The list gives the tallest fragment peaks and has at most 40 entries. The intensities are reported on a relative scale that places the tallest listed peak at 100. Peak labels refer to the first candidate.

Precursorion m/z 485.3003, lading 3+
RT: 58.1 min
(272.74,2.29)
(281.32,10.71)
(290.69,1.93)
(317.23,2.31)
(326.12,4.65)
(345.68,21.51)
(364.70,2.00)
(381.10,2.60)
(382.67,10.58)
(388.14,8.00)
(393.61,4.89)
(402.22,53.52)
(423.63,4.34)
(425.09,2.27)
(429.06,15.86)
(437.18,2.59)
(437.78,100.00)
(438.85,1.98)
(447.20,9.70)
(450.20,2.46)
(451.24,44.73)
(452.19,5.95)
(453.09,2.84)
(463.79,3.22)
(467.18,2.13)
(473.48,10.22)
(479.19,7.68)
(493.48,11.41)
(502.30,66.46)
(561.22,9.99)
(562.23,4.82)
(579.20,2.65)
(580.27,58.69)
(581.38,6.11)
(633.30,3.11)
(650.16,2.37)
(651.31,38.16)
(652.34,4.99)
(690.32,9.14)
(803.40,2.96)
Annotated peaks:
- y1 +K[TMTpro], 451.24
- y3 +IS, 651.31
- y4++ +I, 382.67
- y5++ +E, 447.20
- b3 +[TMTpro]-GAQ, 561.22
- b3++, 281.32
- b4 +E, 690.32
- b4++, 345.68
- b5 +I, 803.40
- b5++, 402.22
- b7++ +IS, 502.30
- y3-H2O, 633.30
- b7-H2O++, 493.48
- y1 iso1, 452.19
- b3 iso1, 562.23
- y3 iso1, 652.34
Suggested sequence: [TMTpro]-GAQEIISK[TMTpro]
Probability correct: 95%
Mods: a TMTpro tag on the N-terminus and a TMTpro tag on K8
Explained intensity: 55%
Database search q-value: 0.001
Taxon: Homo sapiens
Neutral mass: 1452.879 Da
Order taken from the database: G1-Q3, I6-S7

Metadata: The sample originates from Homo sapiens. Anti-FLAG M2 immunoprecipitation from THP-1 lysates, on-bead LysC/trypsin digestion, TMTpro 16-plex labelling, high-pH reversed-phase fractionation into superfractions; nanoAcquity UPLC, 50 cm EasySpray column, Orbitrap Fusion Lumos SPS-MS3. Sample details: strain: THP-1; material: cells, anti-FLAG immunoprecipitate; treatment: anti-FLAG pull-down; mixed bait: parental, FLAG-KANSL2, FLAG-KANSL3, FLAG-KAT8. Protein cleavage by trypsin. How were the spectra acquired? On Orbitrap Fusion Lumos, using CID. Fragment masses are of low resolution, good to about 0.5 m/z.